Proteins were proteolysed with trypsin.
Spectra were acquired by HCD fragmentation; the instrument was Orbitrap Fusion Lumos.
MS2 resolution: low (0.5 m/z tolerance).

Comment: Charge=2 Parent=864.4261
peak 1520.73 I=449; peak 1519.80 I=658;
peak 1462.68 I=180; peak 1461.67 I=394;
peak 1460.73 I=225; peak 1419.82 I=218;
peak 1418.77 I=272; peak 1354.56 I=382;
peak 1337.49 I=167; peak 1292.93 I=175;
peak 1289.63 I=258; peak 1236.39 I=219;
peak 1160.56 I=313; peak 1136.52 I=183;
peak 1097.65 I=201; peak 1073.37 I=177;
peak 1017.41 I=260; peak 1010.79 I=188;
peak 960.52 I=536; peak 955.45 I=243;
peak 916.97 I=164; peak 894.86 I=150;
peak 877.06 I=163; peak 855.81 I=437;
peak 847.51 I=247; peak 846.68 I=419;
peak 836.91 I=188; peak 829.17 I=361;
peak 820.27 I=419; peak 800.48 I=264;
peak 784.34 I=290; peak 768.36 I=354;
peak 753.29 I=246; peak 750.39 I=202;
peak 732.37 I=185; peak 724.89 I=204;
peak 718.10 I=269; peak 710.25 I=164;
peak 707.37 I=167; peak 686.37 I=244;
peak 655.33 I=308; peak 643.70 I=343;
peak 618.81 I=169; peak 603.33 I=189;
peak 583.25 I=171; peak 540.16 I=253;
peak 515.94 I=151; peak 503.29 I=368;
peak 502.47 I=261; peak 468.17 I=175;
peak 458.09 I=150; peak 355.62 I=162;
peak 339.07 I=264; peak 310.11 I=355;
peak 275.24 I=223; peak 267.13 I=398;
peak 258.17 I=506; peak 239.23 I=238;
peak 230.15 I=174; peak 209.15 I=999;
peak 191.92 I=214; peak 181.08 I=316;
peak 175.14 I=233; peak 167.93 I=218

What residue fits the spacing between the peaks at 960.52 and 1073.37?
Observed 112.85, residue mass 113.08, matched to leucine or isoleucine (L/I).

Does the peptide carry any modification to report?
No, nothing to report.

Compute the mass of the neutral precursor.
That works out to 1726.838 Da: (m/z − 1.00728) × 2.

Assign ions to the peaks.
209.15 [b2+]; 1519.80 [y14+]; 960.52 [y9+]; 1520.73 [y14+ M+1]; 855.81 [p-H2O++]; 1354.56 [b13+]; 503.29 [y4+]; 829.17 [y15++]; 310.11 [b3+]; 768.36 [b7+]; 181.08 [a2+]; 1160.56 [y11+]; 655.33 [b6+]; 1418.77 [y13+]; 1289.63 [y12+]; 540.16 [a5+]; 275.24 [y2+]; 1419.82 [y13+ M+1]; 750.39 [b7-H2O+]; 1097.65 [b10+]; 1136.52 [b11-H2O+]; 1073.37 [y10+]

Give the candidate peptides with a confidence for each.
AHTEESILESGAEVQK (prob. 0.99)

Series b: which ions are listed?
b2, b3, b6, b7, b10 and b13.

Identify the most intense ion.
The ion b2+ accounts for m/z 209.15: the first 2 residues (AH), charge 1+.

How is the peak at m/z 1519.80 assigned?
For m/z 1519.80, the assignment is y14+: the last 14 residues (TEESILESGAEVQK), charge 1+.